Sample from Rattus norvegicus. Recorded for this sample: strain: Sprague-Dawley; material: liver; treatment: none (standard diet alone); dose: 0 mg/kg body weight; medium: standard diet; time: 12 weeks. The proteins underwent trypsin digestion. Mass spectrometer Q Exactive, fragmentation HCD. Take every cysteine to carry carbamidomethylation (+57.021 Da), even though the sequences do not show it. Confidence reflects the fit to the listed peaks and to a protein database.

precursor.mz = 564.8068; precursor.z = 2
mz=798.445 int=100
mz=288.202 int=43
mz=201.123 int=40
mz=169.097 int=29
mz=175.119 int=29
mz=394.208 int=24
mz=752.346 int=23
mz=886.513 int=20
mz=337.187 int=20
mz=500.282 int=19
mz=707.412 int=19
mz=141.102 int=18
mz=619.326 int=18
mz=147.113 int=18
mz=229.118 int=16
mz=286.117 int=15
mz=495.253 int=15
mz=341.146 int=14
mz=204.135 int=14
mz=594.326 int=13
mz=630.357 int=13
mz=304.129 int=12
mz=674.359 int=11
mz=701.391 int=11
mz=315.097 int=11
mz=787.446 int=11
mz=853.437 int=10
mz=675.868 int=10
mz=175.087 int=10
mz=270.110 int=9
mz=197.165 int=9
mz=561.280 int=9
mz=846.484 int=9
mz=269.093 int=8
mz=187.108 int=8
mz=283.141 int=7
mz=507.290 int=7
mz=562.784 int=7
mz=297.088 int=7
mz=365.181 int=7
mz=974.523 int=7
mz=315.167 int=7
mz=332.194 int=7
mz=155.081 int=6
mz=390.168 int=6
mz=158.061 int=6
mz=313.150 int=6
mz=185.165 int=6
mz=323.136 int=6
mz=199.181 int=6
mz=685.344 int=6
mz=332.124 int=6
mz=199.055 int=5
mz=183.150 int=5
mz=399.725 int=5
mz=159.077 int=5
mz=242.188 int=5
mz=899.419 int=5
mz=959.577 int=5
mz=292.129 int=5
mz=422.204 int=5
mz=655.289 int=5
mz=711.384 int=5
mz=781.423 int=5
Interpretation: GPN(-nh3)GLLVYQGK [40%]
Fragment ions: 394.208 [a(5)]; 707.412 [y(6)]; 147.113 [y(1)]; 495.253 [y(4)]; 204.135 [y(2)]; 594.326 [y(5)]; 187.108 [y(2)-NH3]; 974.523 [y(9)]; 315.167 [y(3)-NH3]; 332.194 [y(3)]; 155.081 [b(2)]; 422.204 [b(5)]